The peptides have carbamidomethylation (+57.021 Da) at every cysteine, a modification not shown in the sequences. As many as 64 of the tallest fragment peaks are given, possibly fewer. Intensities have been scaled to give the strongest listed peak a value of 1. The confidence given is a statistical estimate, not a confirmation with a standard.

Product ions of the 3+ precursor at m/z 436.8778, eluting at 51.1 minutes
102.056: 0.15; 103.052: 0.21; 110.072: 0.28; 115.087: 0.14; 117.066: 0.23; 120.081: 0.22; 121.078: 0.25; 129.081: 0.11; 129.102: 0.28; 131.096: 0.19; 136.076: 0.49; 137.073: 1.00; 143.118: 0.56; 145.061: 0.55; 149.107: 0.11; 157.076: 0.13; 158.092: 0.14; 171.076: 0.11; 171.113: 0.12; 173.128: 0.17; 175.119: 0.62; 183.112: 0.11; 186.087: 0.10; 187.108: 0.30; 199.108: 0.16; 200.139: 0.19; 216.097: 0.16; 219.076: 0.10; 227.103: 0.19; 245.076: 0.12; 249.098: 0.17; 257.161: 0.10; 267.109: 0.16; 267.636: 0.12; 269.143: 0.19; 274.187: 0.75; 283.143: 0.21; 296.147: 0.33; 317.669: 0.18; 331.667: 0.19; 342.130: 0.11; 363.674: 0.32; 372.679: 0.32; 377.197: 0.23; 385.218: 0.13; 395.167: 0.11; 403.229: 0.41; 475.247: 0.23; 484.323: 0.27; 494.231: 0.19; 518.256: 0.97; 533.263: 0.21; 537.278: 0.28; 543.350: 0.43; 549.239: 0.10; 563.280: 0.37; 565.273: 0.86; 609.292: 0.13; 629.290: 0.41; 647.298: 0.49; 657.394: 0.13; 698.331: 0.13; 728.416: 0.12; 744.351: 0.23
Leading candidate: GLEHGAPEDEVR
Probability: 0.99
Other possibilities: n/a
Modifications: none | Theoretical neutral mass: 1307.6106 Da | Precursor error: +0.7 ppm | Matched intensity: 51% | Cleavages seen: 8 of 11 | Taxon: Physcomitrium patens | Order not shown by the fragments: G1-L2, E3-G5
Peak annotations:
175.12 → y1
274.19 → y2
403.23 → y3
518.26 → y4
647.30 → y5
744.35 → y6
372.68 → y6++
171.11 → b2
494.23 → b5
565.27 → b6
283.14 → b6++
331.67 → b7++
158.09 → y1-NH3
257.16 → y2-NH3
385.22 → y3-H2O
629.29 → y5-H2O
363.67 → y6-H2O++
143.12 → a2
537.28 → a6
199.11 → internal PE-CO
227.10 → internal PE
245.08 → internal ED
249.10 → internal EH-H2O
267.11 → internal EH
342.13 → internal PED
395.17 → internal EHGA
102.06 → imm(E)
110.07 → imm(H)

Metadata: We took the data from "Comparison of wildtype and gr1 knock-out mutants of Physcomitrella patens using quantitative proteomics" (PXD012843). Material from Physcomitrium patens was analysed. Recorded for this sample: material: protonema; treatment: low light; mixed genotypes: wild type background (plastid roGFP2 sensor line) and gr1 knockout. Proteolysis: trypsin. Instrument used: Q Exactive. Fragmentation used: HCD.